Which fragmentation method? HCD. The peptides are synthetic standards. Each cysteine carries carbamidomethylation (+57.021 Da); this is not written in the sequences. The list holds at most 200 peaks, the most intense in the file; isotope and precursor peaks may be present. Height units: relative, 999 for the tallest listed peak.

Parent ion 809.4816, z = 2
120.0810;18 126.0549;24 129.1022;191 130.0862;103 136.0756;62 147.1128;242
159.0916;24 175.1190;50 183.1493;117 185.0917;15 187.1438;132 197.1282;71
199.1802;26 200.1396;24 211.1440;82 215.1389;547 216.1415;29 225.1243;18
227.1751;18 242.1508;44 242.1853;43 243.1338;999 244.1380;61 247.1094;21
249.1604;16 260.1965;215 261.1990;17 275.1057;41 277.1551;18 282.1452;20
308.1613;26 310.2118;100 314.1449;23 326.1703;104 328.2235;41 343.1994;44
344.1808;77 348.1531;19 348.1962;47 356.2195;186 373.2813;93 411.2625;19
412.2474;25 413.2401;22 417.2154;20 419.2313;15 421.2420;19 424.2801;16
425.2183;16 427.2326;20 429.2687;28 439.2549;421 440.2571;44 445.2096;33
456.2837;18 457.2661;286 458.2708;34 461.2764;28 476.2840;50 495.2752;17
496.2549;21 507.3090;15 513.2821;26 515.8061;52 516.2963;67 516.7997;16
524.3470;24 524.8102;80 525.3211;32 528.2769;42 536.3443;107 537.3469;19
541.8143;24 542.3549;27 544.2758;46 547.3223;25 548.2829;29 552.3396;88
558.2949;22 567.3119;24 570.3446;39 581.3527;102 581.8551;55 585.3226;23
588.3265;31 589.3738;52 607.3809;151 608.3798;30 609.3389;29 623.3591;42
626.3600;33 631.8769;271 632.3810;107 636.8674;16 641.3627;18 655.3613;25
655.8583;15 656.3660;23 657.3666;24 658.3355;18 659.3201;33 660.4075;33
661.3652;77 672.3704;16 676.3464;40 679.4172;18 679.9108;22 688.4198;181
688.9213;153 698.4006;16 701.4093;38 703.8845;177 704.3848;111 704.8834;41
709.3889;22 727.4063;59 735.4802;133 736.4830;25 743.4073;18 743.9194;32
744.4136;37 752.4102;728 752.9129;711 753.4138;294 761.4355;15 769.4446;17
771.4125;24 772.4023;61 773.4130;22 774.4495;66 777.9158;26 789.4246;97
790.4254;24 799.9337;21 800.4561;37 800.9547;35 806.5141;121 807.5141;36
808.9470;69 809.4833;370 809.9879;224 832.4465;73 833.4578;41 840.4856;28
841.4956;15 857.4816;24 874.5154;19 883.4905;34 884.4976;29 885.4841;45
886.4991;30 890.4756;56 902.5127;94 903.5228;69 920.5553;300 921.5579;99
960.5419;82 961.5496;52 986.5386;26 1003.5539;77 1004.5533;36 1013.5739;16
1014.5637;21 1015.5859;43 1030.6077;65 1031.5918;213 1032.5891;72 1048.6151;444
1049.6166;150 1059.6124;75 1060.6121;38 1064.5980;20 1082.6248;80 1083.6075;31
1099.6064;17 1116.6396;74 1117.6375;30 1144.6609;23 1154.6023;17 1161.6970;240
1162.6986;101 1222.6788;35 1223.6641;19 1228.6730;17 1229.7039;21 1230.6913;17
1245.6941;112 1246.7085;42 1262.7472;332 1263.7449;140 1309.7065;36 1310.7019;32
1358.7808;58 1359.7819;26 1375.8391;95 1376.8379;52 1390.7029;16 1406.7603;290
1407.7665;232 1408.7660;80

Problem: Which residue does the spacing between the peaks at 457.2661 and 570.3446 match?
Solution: Measured gap 113.0785 versus residue mass 113.0841: a match to leucine or isoleucine (L/I).

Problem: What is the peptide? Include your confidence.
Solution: LEITIQNAKAYLLK
Reliability: 99%

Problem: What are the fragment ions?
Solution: 243.1338 b2; 215.1389 a2; 1048.6151 y9; 439.2549 b4-18; 809.4833 p^2; 1262.7472 y11; 920.5553 y8; 457.2661 b4; 631.8769 y11^2; 147.1128 y1; 1161.6970 y10; 809.9879 p^2 iso1; 260.1965 y2; 1031.5918 y9-17; 129.1022 y1-18; 356.2195 b3; 688.4198 y12^2; 688.9213 y12^2 iso1; 607.3809 y5; 1049.6166 y9 iso1; 1263.7449 y11 iso1; 735.4802 y6; 806.5141 y7; 1245.6941 b11; 632.3810 y11^2 iso1; 536.3443 y4; 326.1703 internal EIT-18; 130.0862 y1-17; 581.3527 y10^2; 1162.6986 y10 iso1; 921.5579 y8 iso1; 1375.8391 y12; 373.2813 y3; 552.3396 b5-18; 1082.6248 b10; 524.8102 y9^2; 344.1808 internal EIT; 1032.5891 y9-17 iso1; 516.2963 y9-17^2; 136.0756 immonium Y; 244.1380 b2 iso1; 581.8551 y10^2 iso1; 1376.8379 y12 iso1; 476.2840 internal KAYL; 440.2571 b4-18 iso1; 242.1508 internal IQ; 343.1994 internal TIQ; 242.1853 y2-18; 623.3591 y11-17^2; 328.2235 a3; 570.3446 b5; 807.5141 y7 iso1; 458.2708 b4 iso1; 883.4905 b8; 608.3798 y5 iso1; 216.1415 a2 iso1; 884.4976 b8 iso1; 429.2687 a4; 461.2764 internal AYLL; 542.3549 a5; 199.1802 internal LL-28; 736.4830 y6 iso1; 200.1396 internal AK; 541.8143 b10^2; 314.1449 internal QNA; 679.9108 y12-17^2; 427.2326 internal IQNA; 537.3469 y4 iso1; 225.1243 b2-18; 227.1751 internal LL; 456.2837 internal ITIQ; 679.4172 y12-18^2; 277.1551 internal YL; 261.1990 y2 iso1; 516.7997 y9-17^2 iso1; 249.1604 internal YL-28

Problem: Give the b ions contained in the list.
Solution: b2, b3, b4, b5, b8, b10 and b11.

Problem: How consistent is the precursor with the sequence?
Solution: Error in ppm: -0.9 (calculated m/z 809.4823).

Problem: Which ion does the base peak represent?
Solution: m/z 243.1338, ion b2, the first 2 residues (LE), charge 1+.

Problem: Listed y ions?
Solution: y1, y2, y3, y4, y5, y6, y7, y8, y9, y10, y11 and y12.